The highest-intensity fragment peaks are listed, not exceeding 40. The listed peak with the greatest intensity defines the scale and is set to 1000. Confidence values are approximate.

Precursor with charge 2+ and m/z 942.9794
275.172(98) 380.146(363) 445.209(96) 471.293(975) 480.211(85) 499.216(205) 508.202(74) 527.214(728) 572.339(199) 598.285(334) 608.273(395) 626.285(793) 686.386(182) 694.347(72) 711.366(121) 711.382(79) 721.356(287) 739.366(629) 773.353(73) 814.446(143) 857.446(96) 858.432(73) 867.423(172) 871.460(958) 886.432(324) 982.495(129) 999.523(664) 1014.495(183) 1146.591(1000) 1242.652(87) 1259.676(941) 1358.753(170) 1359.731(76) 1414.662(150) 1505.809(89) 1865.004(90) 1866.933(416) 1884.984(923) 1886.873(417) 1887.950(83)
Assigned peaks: [(275.172, "y2+ +QK"), (471.293, "y4+ +PV"), (572.339, "y5+ +T"), (686.386, "y6+ +N"), (814.446, "y7+ +Q"), (871.460, "y8+ +G"), (999.523, "y9+ +Q"), (1146.591, "y10+ +F"), (1259.676, "y11+ +L"), (1358.753, "y12+ +V"), (1505.809, "y13+ +F"), (380.146, "b3+ +TYD"), (527.214, "b4+ +F"), (626.285, "b5+ +V"), (739.366, "b6+ +L"), (886.432, "b7+ +F"), (1014.495, "b8+ +Q"), (1414.662, "b12+"), (982.495, "y9-NH3+"), (1242.652, "y11-NH3+"), (608.273, "b5-H2O+"), (721.356, "b6-H2O+"), (499.216, "a4+"), (598.285, "a5+")]
Assignment: TYDFVLFQGQNTPVQK
Match confidence: 99%
Explained intensity: 77%
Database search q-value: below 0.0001
Measured neutral mass: 1883.944 Da

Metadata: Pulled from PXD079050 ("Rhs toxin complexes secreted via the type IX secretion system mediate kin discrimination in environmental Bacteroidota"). Sample origin: Chryseobacterium nematophagum. Recorded for this sample: material: culture supernatant (secreted proteins); genotype: wild type; time: overnight culture; extract: TCA precipitation. The protein sample was treated with trypsin for digestion. Acquisition was done on timsTOF HT.